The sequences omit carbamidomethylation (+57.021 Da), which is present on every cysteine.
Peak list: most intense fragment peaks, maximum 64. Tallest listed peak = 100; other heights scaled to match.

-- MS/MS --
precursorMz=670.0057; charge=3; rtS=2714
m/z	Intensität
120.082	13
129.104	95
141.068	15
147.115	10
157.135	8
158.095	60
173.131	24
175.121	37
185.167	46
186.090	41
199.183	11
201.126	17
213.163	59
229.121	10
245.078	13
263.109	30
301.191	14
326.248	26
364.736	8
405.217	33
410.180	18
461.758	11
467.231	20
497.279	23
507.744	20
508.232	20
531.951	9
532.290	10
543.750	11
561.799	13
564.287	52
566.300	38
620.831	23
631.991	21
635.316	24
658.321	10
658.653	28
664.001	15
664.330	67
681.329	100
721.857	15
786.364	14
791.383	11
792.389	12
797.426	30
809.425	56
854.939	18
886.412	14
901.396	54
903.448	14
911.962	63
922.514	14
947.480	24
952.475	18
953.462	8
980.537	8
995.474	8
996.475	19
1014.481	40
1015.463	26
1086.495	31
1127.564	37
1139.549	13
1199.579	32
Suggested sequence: NANDSRVEEALKDVYER
Match probability: 99%
Lower-ranked matches: nothing close
Chemical formula: C83H134N26O32 | Theoretical neutral mass: 2006.9657 Da | Precursor error: +14.7 ppm | Bond coverage: 12 of 16 | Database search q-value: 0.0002 | Observed mass: 2006.995 Da
Fragment matches:
a(2): 158.095
y(1): 175.121
b(2): 186.090
internal VE-CO: 201.126
internal VE: 229.121
y(6)(2+): 405.217
y(7)(2+): 461.758
y(3): 467.231
y(8)(2+): 497.279
b(9)(2+): 508.232
b(10)(2+): 543.750
y(9)(2+): 561.799
y(4): 566.300
y(16)(3+): 631.991
precursor-H2O(3+): 664.001
y(5): 681.329
b(13)(2+): 721.857
y(13)(2+): 797.426
y(6): 809.425
y(14)(2+): 854.939
b(8): 886.412
y(15)-NH3(2+): 903.448
y(15)(2+): 911.962
y(7): 922.514
y(16)(2+): 947.480
b(9): 1015.463
b(10): 1086.495
b(11): 1199.579

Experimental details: Conditions of this sample: material: bacterial cells; medium: meat simulation medium; time: exponential growth phase. Protease: trypsin. Acquired on Q Exactive HF-X with HCD.